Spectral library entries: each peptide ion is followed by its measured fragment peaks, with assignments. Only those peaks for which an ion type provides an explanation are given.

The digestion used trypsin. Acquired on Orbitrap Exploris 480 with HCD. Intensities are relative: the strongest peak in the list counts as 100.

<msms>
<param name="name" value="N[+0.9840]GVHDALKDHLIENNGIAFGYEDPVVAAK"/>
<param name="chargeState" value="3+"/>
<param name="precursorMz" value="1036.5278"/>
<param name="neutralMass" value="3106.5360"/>
<m_z>110.072 129.103 147.114 218.151 289.190 296.199 388.256 409.186 524.209 544.765 584.383 592.799 595.258 601.308 657.849 699.403 708.343 722.377 827.911 828.440 836.421 856.420 856.914 864.923 865.427 912.963 921.469 948.480 956.986 991.494 1030.519 1030.836 1031.520 1048.544 1195.606 1201.615 1254.089 1262.590 1266.649 1267.642 1379.715</m_z>
<h>25 17 13 16 37 16 21 22 18 14 100 13 12 12 39 11 19 13 15 18 25 19 25 50 68 36 63 26 35 14 24 18 50 78 49 18 21 17 71 86 13</h>
<assignment>"immonium H" "y1-H2O" "y1" "y2" "y3" "int. PVV" "y4" "b4" "b5" "b10++" "y6" "b11-NH3++" "b6" "b11++" "b12++" "y7" "b7" "b13++" "b15-NH3++" "y8" "b8" "b16-NH3++" "b16-NH3++ 13C" "b16++" "b16++ 13C" "b17-NH3++" "b17++" "b18-NH3++" "b18++" "y9" "b19++" "parent-NH3+++" "y10-NH3" "y10" "y11" "b11" "b23-NH3++" "b23++" "y12" "y12 13C" "y13"</assignment>
</msms>
Reliability: strong, 90%

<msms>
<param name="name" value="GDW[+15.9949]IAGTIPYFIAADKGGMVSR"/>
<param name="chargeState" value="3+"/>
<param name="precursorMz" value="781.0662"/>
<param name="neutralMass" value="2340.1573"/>
<m_z>120.082 136.077 145.062 159.093 173.057 175.119 212.104 230.114 233.132 261.126 288.173 316.166 318.112 343.200 357.122 375.132 408.193 460.220 470.211 488.217 521.279 531.258 552.799 559.256 592.319 606.306 626.332 734.402 747.388 756.392 812.928 849.429 863.467 883.460 891.973 892.470 918.491 918.988 920.468 927.490 927.988 984.025 991.506 1104.586 1414.720 1494.740 1511.779</m_z>
<h>5 4 3 10 7 3 5 12 3 8 5 2 3 6 15 30 12 3 2 12 4 2 2 5 3 13 8 16 2 100 13 10 4 3 21 25 3 6 17 25 33 3 30 15 7 2 42</h>
<assignment>"immonium F" "immonium Y" "a2" "immonium W" "b2" "y1" "int. AGT-H2O" "int. AGT" "int. PY-CO" "int. PY" "int. W[+15.9949]I-CO" "int. W[+15.9949]I" "int. DW[+15.9949]" "int. IAGT" "b3-H2O" "b3" "int. PYF" "a4" "b4-H2O" "b4" "int. IPYF" "a5" "y11++" "b5" "int. PYFIA" "y6" "y12++" "y7" "y14-H2O++" "y14++" "y15++" "y8" "y16++" "y17-NH3++" "y17++" "y17++ 13C" "y18-H2O++" "y18-H2O++ 13C" "y9" "y18++" "y18++ 13C" "y19++" "y10" "y11" "y13" "y14-NH3" "y14"</assignment>
</msms>
Reliability: strong, 90%